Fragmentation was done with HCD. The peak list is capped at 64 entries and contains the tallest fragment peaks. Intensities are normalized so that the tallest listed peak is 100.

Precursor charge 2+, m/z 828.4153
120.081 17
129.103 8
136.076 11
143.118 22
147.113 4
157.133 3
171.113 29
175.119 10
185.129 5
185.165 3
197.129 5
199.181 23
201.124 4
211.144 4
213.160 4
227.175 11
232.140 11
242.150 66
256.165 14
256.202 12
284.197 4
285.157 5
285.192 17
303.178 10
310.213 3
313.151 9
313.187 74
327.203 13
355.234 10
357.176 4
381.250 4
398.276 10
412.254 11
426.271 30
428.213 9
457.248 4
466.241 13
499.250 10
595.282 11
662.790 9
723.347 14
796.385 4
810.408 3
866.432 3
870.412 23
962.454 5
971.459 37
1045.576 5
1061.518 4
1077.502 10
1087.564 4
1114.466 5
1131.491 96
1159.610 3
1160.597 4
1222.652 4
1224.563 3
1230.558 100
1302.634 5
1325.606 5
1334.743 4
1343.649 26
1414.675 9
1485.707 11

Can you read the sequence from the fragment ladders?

Taking the precursor at m/z 828.4153 with its charge of 2+, we get a neutral mass of 1654.816 Da.

The y ions, taken from the C-terminus, build up from water plus a proton (19.018):
y1 175.119: +156.101 = R
y2 232.140: +57.021 = G
y3 303.178: +71.038 = A
y4 466.241: +163.063 = Y
y5 595.282: +129.041 = E
y6 723.347: +128.065 = Q
y7 870.412: +147.065 = F
y8 971.459: +101.047 = T
y9 1131.491: +160.032 = C(+57.02)
y10 1230.558: +99.067 = V
y11 1343.649: +113.091 = L/I
y12 1414.675: +71.026 = A
y13 1485.707: +71.032 = A
Subtract the last y ion from the whole peptide (MH+): 170.12 = a gap that fits A + V, or G + L/I (order open)

The b ions, taken from the N-terminus, build up from a proton (1.007):
b2 171.113: +170.106 = a gap that fits A + V, or G + L/I (order open)
b3 242.150: +71.037 = A
b4 313.187: +71.037 = A
b5 426.271: +113.084 = L/I

Together the steps give [170.106]AALVC[Carbamidomethyl]TFQEYAGR, with each open stretch written as its mass. Mass does not tell L from I, so L stands for either.

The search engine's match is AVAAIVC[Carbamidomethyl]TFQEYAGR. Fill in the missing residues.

- AV: calculated 170.106, observed 170.106
Its calculated mass is 1654.814 Da, and the precursor gives 1654.816.

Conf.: very strong, 99%
Fragment ions: 120.081 = Imm-F | 136.076 = Imm-Y | 143.118 = a2 | 157.133 = int AI-CO | 171.113 = b2 | 175.119 = y1 | 185.129 = int AI | 185.165 = int IV-CO | 213.160 = int IV | 232.140 = y2 | 242.150 = b3 | 256.165 = int AAI | 284.197 = int AIV | 285.192 = a4 | 303.178 = y3 | 313.187 = b4 | 355.234 = int VAAI | 398.276 = a5 | 426.271 = b5 | 466.241 = y4 | 595.282 = y5 | 723.347 = y6 | 870.412 = y7 | 971.459 = y8 | 1114.466 = y9-NH3 | 1131.491 = y9 | 1230.558 = y10 | 1343.649 = y11 | 1414.675 = y12 | 1485.707 = y13